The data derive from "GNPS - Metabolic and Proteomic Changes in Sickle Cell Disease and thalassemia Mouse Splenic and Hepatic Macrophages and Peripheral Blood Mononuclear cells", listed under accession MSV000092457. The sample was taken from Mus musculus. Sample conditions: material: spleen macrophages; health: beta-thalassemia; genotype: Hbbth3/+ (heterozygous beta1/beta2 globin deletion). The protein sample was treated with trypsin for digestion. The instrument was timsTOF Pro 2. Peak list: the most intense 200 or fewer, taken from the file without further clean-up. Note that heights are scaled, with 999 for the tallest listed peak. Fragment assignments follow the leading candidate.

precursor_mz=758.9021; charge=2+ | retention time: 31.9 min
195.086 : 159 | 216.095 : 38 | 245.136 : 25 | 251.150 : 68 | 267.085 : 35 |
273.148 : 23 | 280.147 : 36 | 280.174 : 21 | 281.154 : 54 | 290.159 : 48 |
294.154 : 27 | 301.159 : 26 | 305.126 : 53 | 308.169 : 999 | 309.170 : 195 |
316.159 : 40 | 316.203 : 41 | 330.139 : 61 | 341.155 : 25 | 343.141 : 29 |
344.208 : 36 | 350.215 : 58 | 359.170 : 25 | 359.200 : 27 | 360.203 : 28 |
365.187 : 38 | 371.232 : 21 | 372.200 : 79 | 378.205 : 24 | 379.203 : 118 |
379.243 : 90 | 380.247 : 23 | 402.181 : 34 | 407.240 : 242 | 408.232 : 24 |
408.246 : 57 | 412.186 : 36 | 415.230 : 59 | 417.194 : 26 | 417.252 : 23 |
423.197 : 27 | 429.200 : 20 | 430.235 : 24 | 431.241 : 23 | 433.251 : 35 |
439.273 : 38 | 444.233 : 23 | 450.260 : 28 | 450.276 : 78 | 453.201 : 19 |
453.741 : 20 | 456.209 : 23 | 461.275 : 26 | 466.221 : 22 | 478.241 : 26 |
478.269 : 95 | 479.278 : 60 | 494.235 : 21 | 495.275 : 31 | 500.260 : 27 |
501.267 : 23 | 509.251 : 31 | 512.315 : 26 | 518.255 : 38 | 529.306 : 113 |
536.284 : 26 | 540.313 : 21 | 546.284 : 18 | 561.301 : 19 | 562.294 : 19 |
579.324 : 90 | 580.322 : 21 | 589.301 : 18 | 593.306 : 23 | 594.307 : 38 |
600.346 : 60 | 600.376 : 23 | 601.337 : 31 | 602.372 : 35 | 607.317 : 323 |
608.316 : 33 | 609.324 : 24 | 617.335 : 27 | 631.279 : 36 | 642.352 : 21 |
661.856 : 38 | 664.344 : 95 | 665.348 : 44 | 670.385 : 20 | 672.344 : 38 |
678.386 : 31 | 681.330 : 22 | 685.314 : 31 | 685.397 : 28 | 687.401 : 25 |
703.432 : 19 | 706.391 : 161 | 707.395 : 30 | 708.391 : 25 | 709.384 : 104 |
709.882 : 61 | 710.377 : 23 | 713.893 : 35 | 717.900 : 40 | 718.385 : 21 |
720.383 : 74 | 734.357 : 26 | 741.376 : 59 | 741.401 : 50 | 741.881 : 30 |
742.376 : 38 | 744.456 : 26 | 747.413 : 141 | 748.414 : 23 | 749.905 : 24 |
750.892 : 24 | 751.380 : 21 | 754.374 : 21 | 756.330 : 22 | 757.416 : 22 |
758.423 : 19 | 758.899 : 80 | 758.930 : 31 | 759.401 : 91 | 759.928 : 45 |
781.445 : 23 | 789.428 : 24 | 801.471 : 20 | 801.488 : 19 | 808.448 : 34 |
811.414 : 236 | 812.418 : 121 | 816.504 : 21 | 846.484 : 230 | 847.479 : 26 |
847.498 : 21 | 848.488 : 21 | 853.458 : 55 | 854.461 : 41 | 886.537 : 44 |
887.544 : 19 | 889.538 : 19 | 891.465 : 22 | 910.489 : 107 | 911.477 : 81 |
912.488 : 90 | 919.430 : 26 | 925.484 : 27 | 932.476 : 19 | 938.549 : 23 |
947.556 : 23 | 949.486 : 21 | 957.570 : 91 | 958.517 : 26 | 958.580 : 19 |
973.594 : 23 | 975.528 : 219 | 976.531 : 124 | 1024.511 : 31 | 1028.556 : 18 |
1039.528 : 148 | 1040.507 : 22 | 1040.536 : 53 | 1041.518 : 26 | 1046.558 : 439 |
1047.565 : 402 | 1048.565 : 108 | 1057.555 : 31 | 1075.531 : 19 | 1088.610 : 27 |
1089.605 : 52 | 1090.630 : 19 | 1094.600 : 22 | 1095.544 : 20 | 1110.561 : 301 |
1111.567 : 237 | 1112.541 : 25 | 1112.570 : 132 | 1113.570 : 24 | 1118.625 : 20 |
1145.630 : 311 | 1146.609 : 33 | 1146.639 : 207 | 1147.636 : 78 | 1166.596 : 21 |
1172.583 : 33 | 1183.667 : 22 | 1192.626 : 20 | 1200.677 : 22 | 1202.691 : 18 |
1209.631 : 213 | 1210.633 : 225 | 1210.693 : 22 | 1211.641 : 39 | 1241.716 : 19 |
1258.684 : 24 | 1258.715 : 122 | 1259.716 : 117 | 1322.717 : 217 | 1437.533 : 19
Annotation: 195.086 b2, 251.150 internal-HL, 280.174 a3, 290.159 b3-H2O, 305.126 y2-NH3, 308.169 b3, 309.170 b3 isotope, 379.243 a4, 380.247 a4 isotope, 407.240 b4, 408.246 b4 isotope, 417.252 internal-VFAV, 423.197 y3, 453.741 b9-H2O 2+, 478.269 b5, 494.235 y4, 529.306 y5-CH4SO, 579.324 a6, 580.322 a6 isotope, 589.301 b6-H2O, 593.306 y5, 600.346 y6-CH4SO, 607.317 b6, 608.316 b6 isotope, 609.324 b6 2nd isotope, 661.856 y12 2+, 664.344 y6, 665.348 y6 isotope, 706.391 b7, 707.395 b7 isotope, 747.413 y7-CH4SO, 748.414 y7-CH4SO isotope, 749.905 parent-H2O 2+, 758.899 parent 2+, 759.401 parent 2+ isotope, 811.414 y7, 812.418 y7 isotope, 846.484 y8-CH4SO, 847.479 y8-CH4SO isotope, 848.488 y8-CH4SO 2nd isotope, 853.458 b8, 854.461 b8 isotope, 910.489 y8, 975.528 y9-CH4SO, 976.531 y9-CH4SO isotope, 1039.528 y9, 1040.536 y9 isotope, 1046.558 y10-CH4SO, 1047.565 y10-CH4SO isotope, 1048.565 y10-CH4SO 2nd isotope, 1094.600 b11, 1110.561 y10, 1111.567 y10 isotope, 1112.570 y10 2nd isotope, 1113.570 y10 3rd isotope, 1145.630 y11-CH4SO, 1146.639 y11-CH4SO isotope, 1147.636 y11-CH4SO 2nd isotope, 1192.626 y11-NH3, 1209.631 y11, 1210.633 y11 isotope, 1211.641 y11 2nd isotope, 1258.715 y12-CH4SO, 1259.716 y12-CH4SO isotope, 1322.717 y12
Candidate: GHLVAEVFAVATM[Oxidation]R
Posterior probability: 0.99
Formula: C67H109N19O19S
Monoisotopic mass: 1515.7868 Da
Precursor mass error: +1.9 ppm
Intensity explained: 65%
Bond coverage: 10 of 13
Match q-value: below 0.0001
From protein: Polyunsaturated fatty acid lipoxygenase ALOX15 (Alox15, P39654)
Protein positions: 365-378
Protein's organism: Mus musculus
Neutral mass: 1515.790 Da
Likely co-fragmented peptide: SQNVMAAASIANIVK, 2+, precursor 758.91. Ions: 330.139 b3, 744.456 y7, 886.537 y9, 957.570 y10, 1088.610 y11